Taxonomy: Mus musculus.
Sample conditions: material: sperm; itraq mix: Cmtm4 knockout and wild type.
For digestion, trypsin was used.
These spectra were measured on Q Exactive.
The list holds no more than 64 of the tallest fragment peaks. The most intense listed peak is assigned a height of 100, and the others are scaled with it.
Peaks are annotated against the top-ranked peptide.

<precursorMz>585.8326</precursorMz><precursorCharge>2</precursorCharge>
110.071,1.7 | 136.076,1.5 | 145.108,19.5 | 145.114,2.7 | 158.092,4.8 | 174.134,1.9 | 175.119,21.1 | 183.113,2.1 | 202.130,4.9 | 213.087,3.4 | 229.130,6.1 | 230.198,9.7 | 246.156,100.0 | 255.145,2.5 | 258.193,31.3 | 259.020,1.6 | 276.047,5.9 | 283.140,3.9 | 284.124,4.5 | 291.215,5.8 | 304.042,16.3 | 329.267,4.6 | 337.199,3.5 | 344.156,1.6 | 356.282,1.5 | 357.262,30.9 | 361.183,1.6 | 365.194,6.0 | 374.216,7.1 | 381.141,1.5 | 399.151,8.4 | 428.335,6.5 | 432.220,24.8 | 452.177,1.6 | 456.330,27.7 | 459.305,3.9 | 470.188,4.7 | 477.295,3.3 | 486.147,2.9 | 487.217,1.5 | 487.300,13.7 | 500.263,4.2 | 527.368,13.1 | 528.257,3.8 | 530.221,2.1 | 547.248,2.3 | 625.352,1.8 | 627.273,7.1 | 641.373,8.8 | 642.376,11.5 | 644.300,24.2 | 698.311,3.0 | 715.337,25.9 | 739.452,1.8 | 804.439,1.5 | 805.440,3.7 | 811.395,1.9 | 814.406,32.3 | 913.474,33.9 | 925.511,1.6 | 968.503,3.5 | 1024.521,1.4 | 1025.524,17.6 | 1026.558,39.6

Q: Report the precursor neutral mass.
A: Subtract 1.00728 from the m/z and multiply the result by 2: 1169.651 Da.

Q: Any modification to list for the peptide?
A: Yes, specifically an iTRAQ 4-plex tag on the N-terminus.

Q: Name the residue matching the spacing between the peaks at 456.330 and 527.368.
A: The spacing comes out at 71.038. That corresponds to alanine (A), residue mass 71.037.

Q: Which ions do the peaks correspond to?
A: y1+ +R at 175.119; y2+ +A at 246.156; y3+ +D at 361.183; y4+ +A at 432.220; y5+ +D at 547.248; y6+ +P at 644.300; y7+ +A at 715.337; y8+ +V at 814.406; y9+ +V at 913.474; b1+ +(+144.10)-L at 258.193; b2+ +V at 357.262; b3+ +V at 456.330; b4+ +A at 527.368; b6+ +PD at 739.452; b8+ +AD at 925.511; y1-NH3+ at 158.092; y2-NH3+ at 229.130; y3-NH3+ at 344.156; y5-NH3+ at 530.221; y6-NH3+ at 627.273; y7-NH3+ at 698.311; a1+ at 230.198; a2+ at 329.267; a3+ at 428.335; internal-PD at 213.087; internal-APD at 284.124; internal-PDAD at 399.151; internal-PDADA at 470.188; cleaved tag at 145.108

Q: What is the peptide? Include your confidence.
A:
1. (+144.10)-LVVAPDADAR (0.99)

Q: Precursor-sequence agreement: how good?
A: theoretical_mz=585.8336; error=-1.7 ppm.